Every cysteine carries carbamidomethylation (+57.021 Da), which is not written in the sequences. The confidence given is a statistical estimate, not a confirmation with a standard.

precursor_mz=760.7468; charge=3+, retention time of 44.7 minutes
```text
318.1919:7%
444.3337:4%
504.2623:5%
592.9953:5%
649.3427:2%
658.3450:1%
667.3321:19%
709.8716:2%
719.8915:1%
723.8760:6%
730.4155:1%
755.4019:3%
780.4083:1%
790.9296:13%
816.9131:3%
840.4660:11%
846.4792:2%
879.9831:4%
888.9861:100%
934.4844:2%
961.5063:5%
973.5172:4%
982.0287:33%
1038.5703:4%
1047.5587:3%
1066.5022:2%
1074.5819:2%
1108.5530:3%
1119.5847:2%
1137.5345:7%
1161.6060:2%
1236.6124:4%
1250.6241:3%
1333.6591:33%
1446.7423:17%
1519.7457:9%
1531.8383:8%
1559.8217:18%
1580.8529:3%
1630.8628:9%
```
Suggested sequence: GFIWPVAAYREFLNGDLIAK
Certainty: 90%
Calculated mass: 2279.2103 Da
Precursor mass error: +3.6 ppm
Backbone bonds with an ion: 9 of 19
Order not shown by the fragments: G1-F2, Y9-R10, E11-L13, N14-K20
Peaks accounted for: 504.2623 = b4, 719.8915 = y12(2+), 730.4155 = y7, 755.4019 = y13(2+), 790.9296 = y14(2+), 840.4660 = y15(2+), 879.9831 = y16-H2O(2+), 888.9861 = y16(2+), 982.0287 = y17(2+), 1038.5703 = y18(2+), 1161.6060 = b10, 1580.8529 = y14

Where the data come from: Organism: Arabidopsis thaliana. Conditions of this sample: strain: Col-0; time: 2.5 weeks growth; medium: soil, 16 hour photoperiod. Peptides were generated by digestion with trypsin. The mass spectrometer used for acquisition was Q Exactive.